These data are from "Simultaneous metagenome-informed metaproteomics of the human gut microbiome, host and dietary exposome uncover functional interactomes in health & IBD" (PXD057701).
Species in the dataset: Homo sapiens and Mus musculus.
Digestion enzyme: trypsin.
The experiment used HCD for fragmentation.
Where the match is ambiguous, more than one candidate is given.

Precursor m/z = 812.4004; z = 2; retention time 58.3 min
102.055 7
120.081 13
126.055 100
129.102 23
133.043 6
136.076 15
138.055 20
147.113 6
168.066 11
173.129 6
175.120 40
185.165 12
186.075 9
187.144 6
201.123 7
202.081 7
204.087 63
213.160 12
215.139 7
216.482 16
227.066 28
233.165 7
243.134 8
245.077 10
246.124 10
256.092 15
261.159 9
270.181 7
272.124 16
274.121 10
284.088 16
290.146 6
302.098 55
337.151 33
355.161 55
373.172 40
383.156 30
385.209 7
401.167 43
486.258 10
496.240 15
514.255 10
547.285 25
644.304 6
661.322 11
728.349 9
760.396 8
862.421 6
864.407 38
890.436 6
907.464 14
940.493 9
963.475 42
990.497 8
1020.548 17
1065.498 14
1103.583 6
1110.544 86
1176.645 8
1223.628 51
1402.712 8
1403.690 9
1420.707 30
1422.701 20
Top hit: EDGVIFVN[HexNAc]GSLDR
Confidence in the match: very likely, 90%
Chemical formula: C69H110N18O27; Error: +4.6 ppm; Matched intensity: 53%; Cleavages seen: 9 of 12; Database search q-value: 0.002; Protein: Cadherin-related family member 2 (Cdhr2, E9Q7P9); Taxon: Mus musculus
Interpreted peaks: 175.120 -> y_1; 290.146 -> y_2; 547.285 -> y_5; 864.407 -> y_6; 963.475 -> y_7; 1110.544 -> y_8; 1223.628 -> y_9; 245.077 -> b_2; 302.098 -> b_3; 401.167 -> b_4; 514.255 -> b_5; 661.322 -> b_6; 760.396 -> b_7; 227.066 -> b_2-H2O; 284.088 -> b_3-H2O; 383.156 -> b_4-H2O; 496.240 -> b_5-H2O; 102.055 -> a_1; 373.172 -> a_4; 486.258 -> a_5; 173.129 -> internal SL-CO; 185.165 -> internal VI-CO; 201.123 -> internal SL; 213.160 -> internal VI; 233.165 -> internal IF-CO; 261.159 -> internal IF; 270.181 -> internal GVI; 272.124 -> internal DGV; 385.209 -> internal DGVI; 120.081 -> imm F